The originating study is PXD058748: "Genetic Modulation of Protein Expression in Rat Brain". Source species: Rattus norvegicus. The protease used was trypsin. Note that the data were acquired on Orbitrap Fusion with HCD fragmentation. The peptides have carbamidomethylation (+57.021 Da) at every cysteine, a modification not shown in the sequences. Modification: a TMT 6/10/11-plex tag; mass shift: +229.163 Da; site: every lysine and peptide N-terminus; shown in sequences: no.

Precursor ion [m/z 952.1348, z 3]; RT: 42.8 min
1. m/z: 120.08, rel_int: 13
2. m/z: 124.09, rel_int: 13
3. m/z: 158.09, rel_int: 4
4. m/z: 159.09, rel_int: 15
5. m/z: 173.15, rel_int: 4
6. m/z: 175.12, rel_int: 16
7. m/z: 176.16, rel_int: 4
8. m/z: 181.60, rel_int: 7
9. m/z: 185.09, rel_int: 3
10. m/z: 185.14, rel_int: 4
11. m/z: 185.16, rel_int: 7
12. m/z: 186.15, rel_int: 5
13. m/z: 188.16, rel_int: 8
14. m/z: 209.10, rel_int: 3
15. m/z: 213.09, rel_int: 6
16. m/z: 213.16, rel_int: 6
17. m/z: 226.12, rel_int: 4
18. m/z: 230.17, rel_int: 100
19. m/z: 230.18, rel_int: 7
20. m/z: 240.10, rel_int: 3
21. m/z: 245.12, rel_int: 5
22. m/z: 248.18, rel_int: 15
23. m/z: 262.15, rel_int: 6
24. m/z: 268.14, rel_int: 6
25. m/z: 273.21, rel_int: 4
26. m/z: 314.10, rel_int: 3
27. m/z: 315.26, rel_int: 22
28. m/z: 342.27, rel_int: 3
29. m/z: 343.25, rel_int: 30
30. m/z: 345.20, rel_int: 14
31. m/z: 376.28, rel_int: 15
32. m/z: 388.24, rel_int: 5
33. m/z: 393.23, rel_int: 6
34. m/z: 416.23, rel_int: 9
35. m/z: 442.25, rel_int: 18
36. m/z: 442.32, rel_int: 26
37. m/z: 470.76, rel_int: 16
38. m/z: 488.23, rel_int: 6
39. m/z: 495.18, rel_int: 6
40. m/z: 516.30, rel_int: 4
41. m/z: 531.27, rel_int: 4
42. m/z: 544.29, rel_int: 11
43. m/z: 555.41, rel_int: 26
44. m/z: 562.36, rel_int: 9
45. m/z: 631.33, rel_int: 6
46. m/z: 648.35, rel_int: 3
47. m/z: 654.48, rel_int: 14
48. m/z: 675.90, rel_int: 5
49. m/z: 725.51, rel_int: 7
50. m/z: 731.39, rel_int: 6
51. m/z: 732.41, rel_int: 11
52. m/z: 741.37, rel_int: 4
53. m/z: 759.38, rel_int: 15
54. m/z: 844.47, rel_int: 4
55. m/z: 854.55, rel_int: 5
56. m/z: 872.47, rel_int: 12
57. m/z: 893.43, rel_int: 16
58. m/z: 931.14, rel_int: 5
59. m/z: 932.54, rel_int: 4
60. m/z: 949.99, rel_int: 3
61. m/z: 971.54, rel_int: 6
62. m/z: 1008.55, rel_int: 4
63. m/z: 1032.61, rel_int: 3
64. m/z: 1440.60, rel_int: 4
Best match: IVLVAEQRPDSSEEDSFQWM[Oxidation]SR (90%)
Molecular formula: C120[13C]4H193N32[15N]O42S
Theoretical neutral mass: 2853.3806 Da
Precursor error: +0.7 ppm
Matched intensity: 50%
Neutral mass: 2853.383 Da
Order not shown by the fragments: Q7-D10, S11-M20
Assignments: 175.12 is y1, 262.15 is y2, 343.25 is b1, 442.32 is b2, 555.41 is b3, 654.48 is b4, 725.51 is b5, 854.55 is b6, 675.90 is b10^2, 158.09 is y1-17, 245.12 is y2-17, 531.27 is y4-64, 893.43 is y7-64, 1440.60 is y12-64, 315.26 is a1, 120.08 is immonium F, 159.09 is immonium W, 230.17 is whole tag
Probably mixed in: DAQSQLVLQEWK/2 at m/z 952.04, with 376.28 is y1, 416.23 is b2, 544.29 is b3, 562.36 is y2, 631.33 is b4, 759.38 is b5, 872.47 is b6, 932.54 is y5, 971.54 is b7